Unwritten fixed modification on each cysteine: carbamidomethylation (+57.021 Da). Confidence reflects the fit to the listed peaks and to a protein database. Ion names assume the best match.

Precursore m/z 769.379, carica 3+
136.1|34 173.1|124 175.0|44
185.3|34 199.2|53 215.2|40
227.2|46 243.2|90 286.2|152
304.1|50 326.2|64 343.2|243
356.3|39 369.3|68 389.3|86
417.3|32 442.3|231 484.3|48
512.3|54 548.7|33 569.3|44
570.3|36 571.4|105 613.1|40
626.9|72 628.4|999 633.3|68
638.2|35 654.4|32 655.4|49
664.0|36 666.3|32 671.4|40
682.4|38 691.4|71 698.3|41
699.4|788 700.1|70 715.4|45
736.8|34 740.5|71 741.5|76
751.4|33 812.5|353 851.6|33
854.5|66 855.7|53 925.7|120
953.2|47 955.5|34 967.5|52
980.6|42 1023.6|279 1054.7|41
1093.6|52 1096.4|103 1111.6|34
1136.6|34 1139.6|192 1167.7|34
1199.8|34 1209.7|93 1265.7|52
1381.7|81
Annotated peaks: y1 at 175.0 | y3 at 343.2 | y4 at 442.3 | y7 at 699.4 | y8 at 812.5 | y9 at 925.7 | y10 at 1054.7 | y11 at 1167.7 | b2 at 173.1 | b3 at 286.2 | b5 at 484.3 | b8 at 715.4 | b12 at 1139.6 | b13^2 at 626.9 | b14 at 1381.7 | b14^2 at 691.4 | y3-17 at 326.2 | y5 or b6 at 571.4 | y6 or b7 at 628.4
Best candidate: TALPTSGSS[+79.9663]AGELELLAGEVPAR - 0.80; alternatively TALPTSGS[+79.9663]SAGELELLAGEVPAR - 0.10; alternatively TALPTS[+79.9663]GSSAGELELLAGEVPAR - 0.05
Same sequence; the site is what is uncertain.
Neutral mass: 2305.115 Da

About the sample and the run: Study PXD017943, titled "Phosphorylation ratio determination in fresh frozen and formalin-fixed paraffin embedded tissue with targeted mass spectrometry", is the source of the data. Source organism: Homo sapiens. Experimental condition: material: fresh frozen brain tissue; clinical group: glioblastoma multiforme. Spectra from Orbitrap Fusion Lumos. MS2 resolution: low (0.5 m/z tolerance).